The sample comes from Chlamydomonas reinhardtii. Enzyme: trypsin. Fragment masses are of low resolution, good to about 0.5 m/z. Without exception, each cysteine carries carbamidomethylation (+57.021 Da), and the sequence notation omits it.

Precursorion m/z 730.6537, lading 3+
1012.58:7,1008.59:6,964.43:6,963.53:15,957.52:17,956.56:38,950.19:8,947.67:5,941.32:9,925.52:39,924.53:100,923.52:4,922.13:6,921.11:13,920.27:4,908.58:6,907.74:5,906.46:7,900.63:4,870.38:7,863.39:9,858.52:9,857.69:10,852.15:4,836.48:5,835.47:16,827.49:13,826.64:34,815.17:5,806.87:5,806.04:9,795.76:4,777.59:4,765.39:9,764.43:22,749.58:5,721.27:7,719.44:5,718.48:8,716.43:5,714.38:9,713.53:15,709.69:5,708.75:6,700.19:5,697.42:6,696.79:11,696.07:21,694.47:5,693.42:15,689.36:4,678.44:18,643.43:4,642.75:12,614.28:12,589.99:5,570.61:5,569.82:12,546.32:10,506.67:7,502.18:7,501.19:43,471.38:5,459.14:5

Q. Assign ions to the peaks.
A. {"546.32": "y4", "693.42": "y5 +M[+15.9949]", "764.43": "y6 +A", "835.47": "y7 +A", "906.46": "y8 +A", "963.53": "y9 +G", "589.99": "y12(2+) +SGA", "900.63": "y18(2+)", "950.19": "y19(2+) +V", "870.38": "b7", "1012.58": "b9 +AA", "614.28": "b12(2+) +SGA", "642.75": "b13(2+) +G", "678.44": "b14(2+) +A", "569.82": "b11-H2O(2+)", "694.47": "y5 isotope", "765.39": "y6 isotope", "836.48": "y7 isotope", "964.43": "y9 isotope"}

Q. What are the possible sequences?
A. MCVSTYQAASGAGAAAM[+15.9949]EELR
Confidence in the match: high

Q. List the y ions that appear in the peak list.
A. y4, y5, y6, y7, y8, y9, y12, y18 and y19.